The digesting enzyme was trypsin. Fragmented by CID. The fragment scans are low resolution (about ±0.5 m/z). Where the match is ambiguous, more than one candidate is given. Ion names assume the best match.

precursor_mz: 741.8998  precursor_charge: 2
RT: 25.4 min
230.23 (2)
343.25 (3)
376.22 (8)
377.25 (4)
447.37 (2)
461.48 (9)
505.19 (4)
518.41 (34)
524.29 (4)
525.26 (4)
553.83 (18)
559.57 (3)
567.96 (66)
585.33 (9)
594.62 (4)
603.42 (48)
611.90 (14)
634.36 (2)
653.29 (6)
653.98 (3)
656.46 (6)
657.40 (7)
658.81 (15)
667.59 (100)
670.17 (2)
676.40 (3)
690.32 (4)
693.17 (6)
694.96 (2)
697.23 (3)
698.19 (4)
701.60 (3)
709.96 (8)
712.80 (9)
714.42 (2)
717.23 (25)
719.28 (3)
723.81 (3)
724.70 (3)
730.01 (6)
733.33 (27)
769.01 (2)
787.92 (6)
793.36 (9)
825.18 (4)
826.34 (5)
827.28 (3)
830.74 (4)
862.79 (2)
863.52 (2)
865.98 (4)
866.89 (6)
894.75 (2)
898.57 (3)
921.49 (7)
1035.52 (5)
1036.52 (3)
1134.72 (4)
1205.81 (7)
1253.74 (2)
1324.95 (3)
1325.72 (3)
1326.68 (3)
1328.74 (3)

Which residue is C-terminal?
It is methionine (M).

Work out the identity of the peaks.
690.32 -> y6, 898.57 -> y8, 343.25 -> b1, 585.33 -> b3, 656.46 -> b4, 793.36 -> b5, 921.49 -> b6, 461.48 -> b6++, 1035.52 -> b7, 518.41 -> b7++, 1134.72 -> b8, 567.96 -> b8++, 1205.81 -> b9, 603.42 -> b9++, 667.59 -> b10++, 1036.52 -> b7 M+1

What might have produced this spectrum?
(+229.16)-ILEAHQNVAQM
P(correct): 0.99

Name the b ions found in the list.
b1, b3, b4, b5, b6, b7, b8, b9 and b10.

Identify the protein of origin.
Fermitin family homolog 1 (FERMT1, Q9BQL6), residues 536 to 546; the same sequence is also encoded elsewhere (other genes: 1).